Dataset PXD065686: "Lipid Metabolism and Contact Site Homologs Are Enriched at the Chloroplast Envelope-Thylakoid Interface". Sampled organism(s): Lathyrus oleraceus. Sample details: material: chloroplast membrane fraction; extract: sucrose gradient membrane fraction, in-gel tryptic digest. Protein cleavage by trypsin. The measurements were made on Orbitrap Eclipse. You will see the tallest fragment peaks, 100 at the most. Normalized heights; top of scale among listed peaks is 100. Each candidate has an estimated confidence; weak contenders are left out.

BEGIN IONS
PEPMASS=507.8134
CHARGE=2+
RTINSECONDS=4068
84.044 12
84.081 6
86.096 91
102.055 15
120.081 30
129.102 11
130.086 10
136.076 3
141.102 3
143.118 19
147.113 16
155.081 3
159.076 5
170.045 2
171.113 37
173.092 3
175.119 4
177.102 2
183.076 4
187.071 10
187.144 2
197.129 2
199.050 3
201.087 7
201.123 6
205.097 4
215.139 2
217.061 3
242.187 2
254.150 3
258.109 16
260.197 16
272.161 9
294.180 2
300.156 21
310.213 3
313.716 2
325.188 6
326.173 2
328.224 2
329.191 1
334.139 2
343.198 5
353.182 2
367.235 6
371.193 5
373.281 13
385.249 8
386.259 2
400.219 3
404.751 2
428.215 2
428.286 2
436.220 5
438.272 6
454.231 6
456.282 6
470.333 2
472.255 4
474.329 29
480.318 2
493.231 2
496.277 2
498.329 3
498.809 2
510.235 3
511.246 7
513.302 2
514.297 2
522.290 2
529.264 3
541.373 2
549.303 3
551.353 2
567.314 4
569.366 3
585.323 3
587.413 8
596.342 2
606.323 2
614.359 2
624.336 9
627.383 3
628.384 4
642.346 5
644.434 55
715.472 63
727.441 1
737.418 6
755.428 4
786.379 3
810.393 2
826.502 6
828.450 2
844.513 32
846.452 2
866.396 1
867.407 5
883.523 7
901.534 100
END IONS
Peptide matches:
  LGEAGLTLLK | 99%
Calculated monoisotopic mass: 1013.6121 Da
Precursor error: +0.1 ppm
Share of listed intensity explained: 77%
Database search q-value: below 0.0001
Protein: D-3-phosphoglycerate dehydrogenase (KIW84_065891, A0A9D4WGM7)
Position in protein: 59-68
Order not fixed by the main ion series: none
Annotation:
y(1) +K	147.11
y(2) +L	260.20
y(3) +L	373.28
y(4) +T	474.33
y(5) +L	587.41
y(6) +G	644.43
y(7) +A	715.47
y(8) +E	844.51
y(9) +G	901.53
b(2) +LG	171.11
b(3) +E	300.16
b(4) +A	371.19
b(5) +G	428.22
b(7) +LT	642.35
b(8) +L	755.43
y(1)-H2O	129.10
y(1)-NH3	130.09
y(2)-H2O	242.19
y(6)-H2O^2	313.72
y(8)-H2O	826.50
y(9)-H2O	883.52
b(4)-H2O	353.18
b(7)-H2O	624.34
b(8)-H2O	737.42
a(2)	143.12
a(3)	272.16
a(4)	343.20
a(5)	400.22
a(8)	727.44
precursor-H2O^2	498.81
internal GE-CO	159.08
internal EA-CO	173.09
internal EA-H2O	183.08
internal GE	187.07
internal LT-CO	187.14
internal LT-H2O	197.13
internal EA	201.09
internal LT	215.14
internal GEA	258.11
internal LTL-H2O	310.21
internal LTL	328.22
Imm-E-H2O	84.04
Imm-K-NH3	84.08
Imm-L/I	86.10
Imm-E	102.06